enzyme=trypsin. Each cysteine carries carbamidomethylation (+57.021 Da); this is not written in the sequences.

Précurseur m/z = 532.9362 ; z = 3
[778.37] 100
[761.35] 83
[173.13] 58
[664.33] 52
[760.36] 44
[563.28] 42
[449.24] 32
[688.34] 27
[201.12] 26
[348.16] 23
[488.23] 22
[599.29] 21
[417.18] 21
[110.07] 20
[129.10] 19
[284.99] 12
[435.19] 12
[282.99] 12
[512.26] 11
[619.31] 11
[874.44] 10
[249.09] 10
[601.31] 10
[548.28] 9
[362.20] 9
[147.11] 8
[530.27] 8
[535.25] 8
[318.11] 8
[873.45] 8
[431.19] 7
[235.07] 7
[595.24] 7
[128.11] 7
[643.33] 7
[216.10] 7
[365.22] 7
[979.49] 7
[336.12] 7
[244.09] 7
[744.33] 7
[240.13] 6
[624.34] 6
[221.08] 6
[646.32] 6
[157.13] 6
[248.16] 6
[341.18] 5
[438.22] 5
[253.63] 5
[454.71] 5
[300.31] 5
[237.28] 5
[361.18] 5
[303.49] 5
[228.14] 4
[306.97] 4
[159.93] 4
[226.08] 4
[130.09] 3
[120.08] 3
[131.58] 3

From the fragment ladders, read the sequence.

The neutral mass is 1595.787 Da for the 3+ precursor at m/z 532.9362.

y ladder, read from the C-terminal end, beginning with water plus a proton (19.018):
y1 147.11: +128.09 = K
y2 248.16: +101.05 = T
y3 362.20: +114.04 = N
y4 449.24: +87.04 = S
y5 563.28: +114.04 = N
y6 664.33: +101.05 = T
y7 778.37: +114.04 = N
Remaining mass between the last y ion and MH+: 818.42 = a stretch of undetermined residues

The b ions, taken from the N-terminus, build up from a proton (1.007):
b2 201.12: +200.11 = a gap that could be L/I + S, or T + V
b3 348.16: +147.04 = M(+15.99)
b4 435.19: +87.03 = S
b5 548.28: +113.09 = L/I
b6 619.31: +71.03 = A

Given the precursor mass, the b ion at 619.31 and the y ion at 778.37 break bonds that are 200.12 apart: a gap that could be L/I + S, or T + V

So far the sequence reads (200.11 Da)M[Oxidation]SLA(200.12 Da)NTNSNTK, with masses in place of the unread parts. L stands for leucine or isoleucine, which have the same mass.

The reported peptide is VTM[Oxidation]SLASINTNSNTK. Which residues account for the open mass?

VT accounts for the 200.11 gap (calc. 200.116).
SI accounts for the 200.12 gap (calc. 200.116).
Total: 1595.782 Da calculated, 1595.787 Da from the precursor.

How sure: near certain, 99%
Peak annotations: y1 = 147.11 | y2 = 248.16 | y3 = 362.20 | y4 = 449.24 | y5 = 563.28 | y6 = 664.33 | y7 = 778.37 | b2 = 201.12 | b3 = 348.16 | b4 = 435.19 | b5 = 548.28 | b6 = 619.31 | y1-H2O = 129.10 | y1-NH3 = 130.09 | y6-H2O = 646.32 | y7-H2O = 760.36 | y7-NH3 = 761.35 | y8-H2O = 873.45 | y8-NH3 = 874.44 | b4-H2O = 417.18 | b5-H2O = 530.27 | b6-H2O = 601.31 | b7-H2O = 688.34 | a2 = 173.13 | int NT = 216.10 | int IN = 228.14 | int M[Oxidation]S = 235.07 | int TM[Oxidation] = 249.09 | int TM[Oxidation]S-H2O = 318.11 | int TM[Oxidation]S = 336.12